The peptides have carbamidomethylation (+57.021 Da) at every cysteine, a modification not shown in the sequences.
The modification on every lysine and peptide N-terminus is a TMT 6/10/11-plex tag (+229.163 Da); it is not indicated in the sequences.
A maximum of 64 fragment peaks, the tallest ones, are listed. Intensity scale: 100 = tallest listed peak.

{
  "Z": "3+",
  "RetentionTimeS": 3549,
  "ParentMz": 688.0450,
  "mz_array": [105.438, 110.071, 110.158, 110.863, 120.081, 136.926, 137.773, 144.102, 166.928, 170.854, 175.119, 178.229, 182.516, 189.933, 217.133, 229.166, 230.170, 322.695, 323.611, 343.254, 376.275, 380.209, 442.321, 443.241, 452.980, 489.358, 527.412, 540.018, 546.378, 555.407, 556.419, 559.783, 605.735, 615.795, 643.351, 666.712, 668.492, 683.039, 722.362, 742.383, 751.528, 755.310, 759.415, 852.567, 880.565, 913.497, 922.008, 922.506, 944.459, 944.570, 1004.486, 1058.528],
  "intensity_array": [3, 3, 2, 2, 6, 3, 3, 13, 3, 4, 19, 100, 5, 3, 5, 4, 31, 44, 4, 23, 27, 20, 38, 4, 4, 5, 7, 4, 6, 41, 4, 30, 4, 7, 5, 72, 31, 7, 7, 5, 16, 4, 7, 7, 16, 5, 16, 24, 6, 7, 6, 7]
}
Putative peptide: LVILM(+15.99)EPFDDALRER
Confidence: 99%
Also possible: none found
Mods: oxidation on M5
Error: +0.0 ppm
Share of listed intensity explained: 58%
Backbone bonds with an ion: 8 of 14
Protein: Long-chain-fatty-acid--CoA ligase 6 (Acsl6, P33124)
Neutral mass: 2061.113 Da
Order not shown by the fragments: M5-E6, P7-D9, A11-E14
Ions assigned:
120.081	immonium F
175.119	y1
230.170	whole tag
322.695	y5++
343.254	b1
380.209	y6++
442.321	b2
527.412	a3
555.407	b3
559.783	y9++
615.795	y10-NH3++
666.712	prec-CH4SO+++
668.492	b4
742.383	y6-NH3
751.528	b5-CH4SO
759.415	y6
880.565	b6-CH4SO
944.570	b6
1004.486	y8-NH3

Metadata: The sample was prepared from Rattus norvegicus. Proteins were subjected to digestion with trypsin. Instrument: Q Exactive, HCD.